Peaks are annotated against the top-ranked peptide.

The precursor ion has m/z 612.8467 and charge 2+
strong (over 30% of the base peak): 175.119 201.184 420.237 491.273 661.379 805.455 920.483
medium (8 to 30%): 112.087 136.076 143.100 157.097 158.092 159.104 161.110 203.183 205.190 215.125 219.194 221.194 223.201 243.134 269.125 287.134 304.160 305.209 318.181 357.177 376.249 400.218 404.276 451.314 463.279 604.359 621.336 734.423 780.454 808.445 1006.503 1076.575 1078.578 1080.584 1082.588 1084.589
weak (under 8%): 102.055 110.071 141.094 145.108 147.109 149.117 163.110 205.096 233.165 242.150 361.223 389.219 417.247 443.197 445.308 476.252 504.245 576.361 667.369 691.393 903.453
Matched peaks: y1 +R at 175.12, y2 +E at 304.16, y3 +I at 417.25, y5 +GF at 621.34, y6 +L at 734.42, y7 +A at 805.46, b1 +[+304.2054]-D at 420.24, b2 +A at 491.27, b3 +L at 604.36, b4 +G at 661.38, b5 +F at 808.45, y1-NH3 at 158.09, y2-NH3 at 287.13, y3-NH3 at 400.22, a2 at 463.28, a3 at 576.36, a5 at 780.45, internal GF at 205.10, internal ALG at 242.15, internal IE at 243.13, internal LGF at 318.18, internal ALGF at 389.22, Imm-E at 102.06, Imm-R-NH3 at 112.09, cleaved tag at 305.21
ID: [+304.2054]-DALGFIER
Probability correct: 99%
Other contenders: -
Mods: an iTRAQ 8-plex tag on the N-terminus
Molecular formula: C48[13C]7H89N14[15N]O16
Calculated monoisotopic mass: 1223.6817 Da
Intensity explained: 55%
Cleavages seen: 7 of 7
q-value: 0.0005
Species: Phaeodactylum tricornutum
Neutral mass: 1223.679 Da
Residues whose order the peaks leave open: none

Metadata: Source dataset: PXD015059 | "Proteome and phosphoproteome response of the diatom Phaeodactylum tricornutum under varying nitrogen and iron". The sample was sourced from Phaeodactylum tricornutum. Experimental condition: material: cells. Digestion was done with trypsin. The peptides were measured on LTQ Orbitrap Velos.